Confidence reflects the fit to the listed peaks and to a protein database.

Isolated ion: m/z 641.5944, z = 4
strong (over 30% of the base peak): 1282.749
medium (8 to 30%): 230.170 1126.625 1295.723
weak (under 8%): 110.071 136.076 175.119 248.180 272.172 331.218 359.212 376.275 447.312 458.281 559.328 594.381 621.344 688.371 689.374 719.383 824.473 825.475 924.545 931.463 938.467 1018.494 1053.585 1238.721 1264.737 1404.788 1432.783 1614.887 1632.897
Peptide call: [+229.1629]-VYETTDK[+229.1629]HLSPDGQYVPR, very high, 98%
Modifications: a TMT 6/10/11-plex tag on the N-terminus and a TMT 6/10/11-plex tag on K7 | Molecular formula: C109[13C]8H181N27[15N]2O35 | Mass error: +0.0 ppm | Intensity explained: 26% | Bond coverage: 9 of 17 | Protein match: Anterior gradient protein 2 homolog (AGR2, O95994) | Peptide ends: one end was not made by the enzyme
Fragment matches: 175.119 is y1+, 272.172 is y2+, 719.383 is y6+, 931.463 is y8+, 1018.494 is y9+, 621.344 is b3+, 938.467 is b6+, 1295.723 is b7+, 1432.783 is b8+, 1632.897 is b10+, 1614.887 is b10-H2O+, 1404.788 is a8+, 110.071 is Imm-H, 136.076 is Imm-Y, 230.170 is cleaved tag

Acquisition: Organism of origin: Homo sapiens. Sample conditions: material: esophageal biopsy; multiplexed: Barrett's esophagus, paired adjacent normal and non-Barrett's control biopsies. For digestion, trypsin was used. Which instrument? Q Exactive HF-X. Peaks come from MaxQuant's processed lists, in which most multiply charged fragments are given as 1+.